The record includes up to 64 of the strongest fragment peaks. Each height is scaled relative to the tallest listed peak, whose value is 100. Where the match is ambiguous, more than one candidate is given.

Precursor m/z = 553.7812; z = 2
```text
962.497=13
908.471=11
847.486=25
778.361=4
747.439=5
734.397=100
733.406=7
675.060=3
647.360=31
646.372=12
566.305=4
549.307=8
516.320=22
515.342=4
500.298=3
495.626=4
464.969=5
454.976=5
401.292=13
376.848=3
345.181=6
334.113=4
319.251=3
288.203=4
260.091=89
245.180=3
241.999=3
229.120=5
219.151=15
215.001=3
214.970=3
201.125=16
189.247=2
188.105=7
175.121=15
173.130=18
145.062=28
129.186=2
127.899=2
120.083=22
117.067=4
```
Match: SGDLSMN[Deamidated]LLR (confidence 99%)
Formula: C45H79N13O17S
Precursor mass error: +3.7 ppm
Matched intensity: 72%
Protein: SLIT-ROBO Rho GTPase-activating protein 3 (SRGAP3, O43295)
Location: 195-204
Fragment annotation:
  117.067 a2
  145.062 b2
  173.130 internal LS-CO
  175.121 y1
  201.125 internal LS
  229.120 internal DL
  260.091 b3
  288.203 y2
  334.113 internal SMN[Deamidated]
  401.292 y3
  516.320 y4
  647.360 y5
  734.397 y6
  847.486 y7
  962.497 y8

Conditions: Derived from Homo sapiens. The digest was prepared with trypsin. Fragmentation method: HCD.